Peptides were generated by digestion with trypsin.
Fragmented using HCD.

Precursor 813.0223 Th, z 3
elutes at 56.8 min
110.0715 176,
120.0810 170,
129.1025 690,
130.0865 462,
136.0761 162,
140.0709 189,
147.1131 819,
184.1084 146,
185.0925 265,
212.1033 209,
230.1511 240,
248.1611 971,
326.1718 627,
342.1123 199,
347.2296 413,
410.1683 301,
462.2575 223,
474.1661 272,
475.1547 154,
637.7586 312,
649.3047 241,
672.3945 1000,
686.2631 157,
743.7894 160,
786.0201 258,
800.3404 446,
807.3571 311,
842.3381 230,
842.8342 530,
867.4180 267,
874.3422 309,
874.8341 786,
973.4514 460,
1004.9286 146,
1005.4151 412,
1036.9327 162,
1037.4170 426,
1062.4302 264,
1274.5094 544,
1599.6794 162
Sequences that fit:
1. QTM[Oxidation]DPDHEDRFDFDPLDVTK | 90%
Formula: C104H153N27O39S | Monoisotopic mass: 2436.0540 Da | Mass error: -3.6 ppm | Explained intensity: 65% | Bonds covered: 7 of 19 | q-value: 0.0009 | Precursor neutral mass: 2436.045 Da | Stretches of unproven order: Q1-D4, P5-D6, H7-D14, P15-L16
Peak identities:
mz,ion
147.1131,y1
248.1611,y2
347.2296,y3
462.2575,y4
672.3945,y6
867.4180,y14++
973.4514,y16++
129.1025,y1-H2O
130.0865,y1-NH3
230.1511,y2-H2O
212.1033,b2-H2O
474.1661,b4-H2O
475.1547,b4-NH3
686.2631,b11-NH3++
743.7894,b12-NH3++
874.3422,b14-H2O++
874.8341,b14-NH3++
1037.4170,b17-NH3++
807.3571,precursor-NH3+++
326.1718,internal-DPL
110.0715,H immonium
120.0810,F immonium